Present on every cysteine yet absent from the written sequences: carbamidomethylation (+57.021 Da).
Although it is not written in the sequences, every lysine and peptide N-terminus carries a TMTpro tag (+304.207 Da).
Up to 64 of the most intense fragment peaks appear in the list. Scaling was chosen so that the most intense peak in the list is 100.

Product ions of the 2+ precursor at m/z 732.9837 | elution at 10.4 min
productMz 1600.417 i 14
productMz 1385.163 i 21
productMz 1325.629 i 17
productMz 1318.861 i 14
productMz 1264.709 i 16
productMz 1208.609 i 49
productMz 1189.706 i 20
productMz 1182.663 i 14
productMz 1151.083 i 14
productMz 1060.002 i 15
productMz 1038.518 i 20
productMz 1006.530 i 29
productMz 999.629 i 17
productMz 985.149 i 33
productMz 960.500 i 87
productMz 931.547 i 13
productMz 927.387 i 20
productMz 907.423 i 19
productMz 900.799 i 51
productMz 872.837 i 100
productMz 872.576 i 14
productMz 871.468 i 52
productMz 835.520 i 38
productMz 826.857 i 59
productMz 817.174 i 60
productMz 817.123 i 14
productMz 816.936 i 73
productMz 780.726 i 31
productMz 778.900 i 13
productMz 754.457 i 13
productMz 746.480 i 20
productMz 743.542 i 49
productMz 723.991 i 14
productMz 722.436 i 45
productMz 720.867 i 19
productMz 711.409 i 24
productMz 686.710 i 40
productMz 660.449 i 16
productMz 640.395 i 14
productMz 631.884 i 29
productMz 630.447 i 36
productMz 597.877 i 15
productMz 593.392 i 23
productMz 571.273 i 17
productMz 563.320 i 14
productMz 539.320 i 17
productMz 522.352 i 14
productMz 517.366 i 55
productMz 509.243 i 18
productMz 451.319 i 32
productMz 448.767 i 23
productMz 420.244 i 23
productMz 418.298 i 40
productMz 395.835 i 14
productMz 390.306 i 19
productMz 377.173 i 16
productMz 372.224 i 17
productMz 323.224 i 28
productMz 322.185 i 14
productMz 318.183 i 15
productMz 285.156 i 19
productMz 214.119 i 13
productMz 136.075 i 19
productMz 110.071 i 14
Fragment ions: {"y(1)": 451.319, "y(2)": 522.352, "y(3)": 593.392, "y(4)": 722.436, "y(5)": 835.520, "b(1)": 418.298, "b(2)": 517.366, "b(3)": 630.447, "b(5)": 872.576, "a(1)": 390.306}
Call: LVLIEAAK (0.99)
PTMs: only the fixed ones; Formula: C56[13C]14H123N11[15N]4O17; Theoretical neutral mass: 1463.9572 Da; Error: -3.0 ppm; Bonds covered: 7 of 7; Observed mass: 1463.953 Da

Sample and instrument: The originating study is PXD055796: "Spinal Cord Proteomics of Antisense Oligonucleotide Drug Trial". Organism: Homo sapiens. Conditions of this sample: run type: fraction series; material: spinal cord tissue; extract: high-pH reversed-phase peptide fraction; fraction: 24. enzyme=trypsin. Acquired on Orbitrap Astral with HCD.